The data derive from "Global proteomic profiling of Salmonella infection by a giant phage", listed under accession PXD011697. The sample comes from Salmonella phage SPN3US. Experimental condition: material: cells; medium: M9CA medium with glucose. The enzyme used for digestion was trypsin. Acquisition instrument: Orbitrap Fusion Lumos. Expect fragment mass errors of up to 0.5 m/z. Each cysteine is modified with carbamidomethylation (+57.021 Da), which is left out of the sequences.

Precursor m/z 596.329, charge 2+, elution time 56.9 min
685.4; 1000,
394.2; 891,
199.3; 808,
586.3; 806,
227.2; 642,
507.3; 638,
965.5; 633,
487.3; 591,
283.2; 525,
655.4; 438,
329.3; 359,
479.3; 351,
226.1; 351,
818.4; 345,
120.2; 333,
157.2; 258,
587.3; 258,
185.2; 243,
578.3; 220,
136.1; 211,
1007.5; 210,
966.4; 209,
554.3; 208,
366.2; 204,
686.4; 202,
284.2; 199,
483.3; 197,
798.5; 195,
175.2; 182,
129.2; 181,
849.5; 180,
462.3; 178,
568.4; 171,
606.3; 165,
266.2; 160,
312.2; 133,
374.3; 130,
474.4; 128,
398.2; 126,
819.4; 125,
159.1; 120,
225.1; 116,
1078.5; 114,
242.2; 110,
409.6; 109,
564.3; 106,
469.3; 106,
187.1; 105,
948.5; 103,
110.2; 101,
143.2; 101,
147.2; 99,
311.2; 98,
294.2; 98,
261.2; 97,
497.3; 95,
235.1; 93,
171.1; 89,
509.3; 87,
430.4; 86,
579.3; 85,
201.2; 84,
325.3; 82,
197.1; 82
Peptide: QGPQ(-nh3)IVVGTPGR
Confidence in the match: 75%
Alternative assignments: Q(-nh3)GPQIVVGTPGR (prob. 10%); ILFYTGVNHK (prob. 5%)
Assignments (top candidate): y1 175.2, y3 329.3, y4 430.4, y5 487.3, y6 586.3, y7 685.4, y8 798.5, b3 283.2, b4 394.2, b5 507.3, b6 606.3, y1-H2O 157.2, y3-H2O 311.2, y3-NH3 312.2, y5-H2O 469.3, y6-H2O 568.4, a4 366.2, a5 479.3, a6 578.3, y7 iso1 686.4